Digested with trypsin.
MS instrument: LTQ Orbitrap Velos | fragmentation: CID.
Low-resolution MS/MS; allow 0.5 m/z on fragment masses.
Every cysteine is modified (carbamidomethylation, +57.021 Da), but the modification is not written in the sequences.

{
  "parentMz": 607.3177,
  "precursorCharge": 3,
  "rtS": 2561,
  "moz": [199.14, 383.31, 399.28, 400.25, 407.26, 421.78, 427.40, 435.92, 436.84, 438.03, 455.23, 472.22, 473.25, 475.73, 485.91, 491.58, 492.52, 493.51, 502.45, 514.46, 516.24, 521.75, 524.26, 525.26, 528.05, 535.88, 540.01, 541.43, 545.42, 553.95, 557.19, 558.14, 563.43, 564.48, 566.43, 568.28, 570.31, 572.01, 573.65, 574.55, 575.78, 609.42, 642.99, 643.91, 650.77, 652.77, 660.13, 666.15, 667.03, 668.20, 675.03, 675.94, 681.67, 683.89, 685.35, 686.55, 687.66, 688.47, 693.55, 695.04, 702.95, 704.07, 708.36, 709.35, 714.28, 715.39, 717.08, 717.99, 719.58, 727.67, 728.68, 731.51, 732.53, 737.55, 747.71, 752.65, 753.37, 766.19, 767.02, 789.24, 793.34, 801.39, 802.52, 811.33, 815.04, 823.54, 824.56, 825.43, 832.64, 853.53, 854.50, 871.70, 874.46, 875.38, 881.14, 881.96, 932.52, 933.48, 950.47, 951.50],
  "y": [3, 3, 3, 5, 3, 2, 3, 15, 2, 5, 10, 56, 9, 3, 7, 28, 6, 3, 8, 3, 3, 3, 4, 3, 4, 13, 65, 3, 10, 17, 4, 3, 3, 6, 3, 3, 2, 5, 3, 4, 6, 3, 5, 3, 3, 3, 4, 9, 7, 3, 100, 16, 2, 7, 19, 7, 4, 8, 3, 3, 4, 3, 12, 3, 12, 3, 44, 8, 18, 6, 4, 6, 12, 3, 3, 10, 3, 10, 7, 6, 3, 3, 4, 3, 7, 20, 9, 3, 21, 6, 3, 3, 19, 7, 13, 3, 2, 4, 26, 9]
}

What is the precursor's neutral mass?
1818.931 Da [(m/z − 1.00728) × 3].

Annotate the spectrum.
{"y6": 766.19, "y8": 950.47, "y9^2": 553.95, "y11^2": 675.03, "y12^2": 732.53, "y14^2": 832.64, "b4": 472.22, "b6": 714.28, "b7^2": 435.92, "b12^2": 717.08, "b4-17": 455.23, "b14^2 or y14-18^2": 823.54, "b4 isotope": 473.25, "b6 isotope": 715.39, "y8 isotope": 951.50}

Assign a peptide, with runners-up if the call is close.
{"RSLDIERPSYTNVNR": "firm"}

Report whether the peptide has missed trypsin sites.
Count: 1. Location: after R1.

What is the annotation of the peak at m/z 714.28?
Identity of m/z 714.28: b6 - the first 6 residues (RSLDIE), charge 1+.